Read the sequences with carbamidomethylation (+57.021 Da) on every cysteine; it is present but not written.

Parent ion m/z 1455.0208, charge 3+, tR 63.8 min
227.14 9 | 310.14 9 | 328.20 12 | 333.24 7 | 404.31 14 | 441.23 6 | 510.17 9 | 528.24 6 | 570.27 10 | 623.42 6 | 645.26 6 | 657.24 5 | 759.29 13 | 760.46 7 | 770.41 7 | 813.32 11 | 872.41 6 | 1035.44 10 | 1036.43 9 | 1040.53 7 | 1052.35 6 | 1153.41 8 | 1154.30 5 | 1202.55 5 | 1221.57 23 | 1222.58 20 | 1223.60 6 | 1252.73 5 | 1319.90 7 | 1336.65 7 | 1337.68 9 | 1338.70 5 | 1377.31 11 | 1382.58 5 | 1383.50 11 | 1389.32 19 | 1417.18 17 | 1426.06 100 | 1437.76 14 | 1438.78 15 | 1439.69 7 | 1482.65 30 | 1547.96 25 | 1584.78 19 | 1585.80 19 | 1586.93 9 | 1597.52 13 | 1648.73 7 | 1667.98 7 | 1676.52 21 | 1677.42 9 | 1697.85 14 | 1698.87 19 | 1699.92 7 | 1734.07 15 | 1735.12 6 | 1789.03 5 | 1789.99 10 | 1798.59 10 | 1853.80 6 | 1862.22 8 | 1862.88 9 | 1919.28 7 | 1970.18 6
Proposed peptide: ISPETLEQDGTVMLPDCHTEGQNILFTDGEYINQIAASR (highly likely)
Modifications: only the fixed ones
Chemical formula: C186H292N50O67S2
Explained intensity: 36%
Bonds covered: 14 of 38
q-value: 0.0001
Protein: E3 ubiquitin-protein ligase MYCBP2 (MYCBP2, O75592)
Observed mass: 4362.041 Da
Annotated peaks:
- 333.24: y3
- 404.31: y4
- 510.17: b5-H2O
- 528.24: b5
- 623.42: b6-H2O
- 645.26: y6
- 759.29: y7
- 760.46: y7 M+1
- 770.41: b7
- 872.41: y8
- 1035.44: y9
- 1052.35: b10-H2O
- 1153.41: b11-H2O
- 1154.30: b11-H2O M+1
- 1221.57: y11
- 1222.58: y11 M+1
- 1252.73: b12-H2O
- 1336.65: y12
- 1437.76: y13
- 1438.78: y13 M+1
- 1584.78: y14
- 1585.80: y14 M+1
- 1697.85: y15
- 1698.87: a16
- 1862.22: y33++

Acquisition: Organisms in this study: Homo sapiens and Human coronavirus OC43. The sample: strain: HEK293; material: cells. Digestion: trypsin. Which instrument and fragmentation? Orbitrap Fusion Lumos and HCD. The fragment scans are low resolution (about ±0.5 m/z).